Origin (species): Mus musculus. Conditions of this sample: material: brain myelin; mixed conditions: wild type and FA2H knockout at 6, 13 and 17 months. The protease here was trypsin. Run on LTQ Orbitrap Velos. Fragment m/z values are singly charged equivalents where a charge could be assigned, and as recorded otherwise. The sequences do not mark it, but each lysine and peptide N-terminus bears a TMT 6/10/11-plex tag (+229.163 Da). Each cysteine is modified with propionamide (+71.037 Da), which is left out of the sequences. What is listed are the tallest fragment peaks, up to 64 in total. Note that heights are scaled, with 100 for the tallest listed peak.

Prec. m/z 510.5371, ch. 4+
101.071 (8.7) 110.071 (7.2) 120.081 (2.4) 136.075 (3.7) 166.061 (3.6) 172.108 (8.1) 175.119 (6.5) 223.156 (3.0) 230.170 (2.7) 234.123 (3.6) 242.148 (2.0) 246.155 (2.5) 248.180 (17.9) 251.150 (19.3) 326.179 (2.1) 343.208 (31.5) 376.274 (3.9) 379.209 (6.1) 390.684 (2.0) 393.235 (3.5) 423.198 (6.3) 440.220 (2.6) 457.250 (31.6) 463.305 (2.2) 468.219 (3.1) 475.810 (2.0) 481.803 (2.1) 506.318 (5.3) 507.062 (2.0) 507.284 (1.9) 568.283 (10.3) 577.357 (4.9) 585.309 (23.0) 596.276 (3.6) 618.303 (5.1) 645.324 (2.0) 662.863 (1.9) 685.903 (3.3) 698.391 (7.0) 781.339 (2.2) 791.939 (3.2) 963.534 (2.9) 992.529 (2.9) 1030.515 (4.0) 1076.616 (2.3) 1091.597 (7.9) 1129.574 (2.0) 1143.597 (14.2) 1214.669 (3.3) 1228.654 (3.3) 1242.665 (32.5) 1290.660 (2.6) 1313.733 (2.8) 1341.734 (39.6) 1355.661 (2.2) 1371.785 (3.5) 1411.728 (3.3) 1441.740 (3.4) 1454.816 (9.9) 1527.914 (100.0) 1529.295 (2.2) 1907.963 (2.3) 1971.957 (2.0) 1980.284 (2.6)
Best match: LHQYDGSIVVIQNPAR (0.99)
Intensity explained: 50% | Cleavages seen: 9 of 15 | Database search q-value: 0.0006 | Source protein: Cell adhesion molecule 4 (Cadm4, Q8R464) | Measured neutral mass: 2038.119 Da | Residues whose order the peaks leave open: L1-S7
Fragment matches: 1341.734: b10; 1242.665: b9; 457.250: y4; 343.208: y3; 585.309: y5; 1143.597: b8; 568.283: y5-NH3; 1454.816: b11; 101.071: imm Q; 172.108: y3²⁺; 110.071: imm H; 698.391: y6; 175.119: y1; 1030.515: b7; 136.075: imm Y; 1214.669: a9; 791.939: b12²⁺; 1313.733: a10; 230.170: whole tag; 440.220: y4-NH3; 246.155: y2; 326.179: y3-NH3; 242.148: IQ internal; 662.863: b10-NH3²⁺